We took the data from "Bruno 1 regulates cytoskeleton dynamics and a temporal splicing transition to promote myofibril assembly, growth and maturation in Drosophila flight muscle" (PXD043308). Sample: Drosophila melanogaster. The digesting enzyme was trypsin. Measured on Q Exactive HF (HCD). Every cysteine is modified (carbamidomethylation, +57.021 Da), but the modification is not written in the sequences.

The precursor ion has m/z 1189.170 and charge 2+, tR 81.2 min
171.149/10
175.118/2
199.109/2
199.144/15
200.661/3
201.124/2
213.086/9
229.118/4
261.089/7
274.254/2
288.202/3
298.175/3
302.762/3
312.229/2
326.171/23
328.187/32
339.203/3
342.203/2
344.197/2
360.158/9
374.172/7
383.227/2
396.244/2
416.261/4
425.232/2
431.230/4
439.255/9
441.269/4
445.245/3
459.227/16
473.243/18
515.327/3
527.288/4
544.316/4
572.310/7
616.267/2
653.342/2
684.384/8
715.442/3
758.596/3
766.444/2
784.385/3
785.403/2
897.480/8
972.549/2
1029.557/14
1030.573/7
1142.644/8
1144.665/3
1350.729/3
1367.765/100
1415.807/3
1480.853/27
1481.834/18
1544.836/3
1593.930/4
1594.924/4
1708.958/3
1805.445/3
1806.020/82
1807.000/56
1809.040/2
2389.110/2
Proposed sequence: VVEMLPDILPQLGQETVVQLR
Match probability: 90%
Formula: C106H181N27O32S | Calculated mass: 2376.3087 Da | Bond coverage: 16 of 20 | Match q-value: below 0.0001
Marked peaks:
a2: 171.149
y1: 175.118
b2: 199.144
int. TV: 201.124
int. PD: 213.086
int. VE: 229.118
int. EM: 261.089
y2: 288.202
int. LPD: 326.171
b3: 328.187
int. LPQ: 339.203
int. DIL: 342.203
int. VEM: 360.158
int. EML: 374.172
y3: 416.261
a4: 431.230
int. LPDI: 439.255
b4: 459.227
int. VEML: 473.243
y4: 515.327
a5: 544.316
b5: 572.310
y12 2+: 684.384
y6: 715.442
b7: 784.385
b8: 897.480
y8: 972.549
y9: 1029.557
y10: 1142.644
y12-NH3: 1350.729
y12: 1367.765
y13: 1480.853
y14: 1593.930
y14 isotope: 1594.924
y15: 1708.958
y16: 1806.020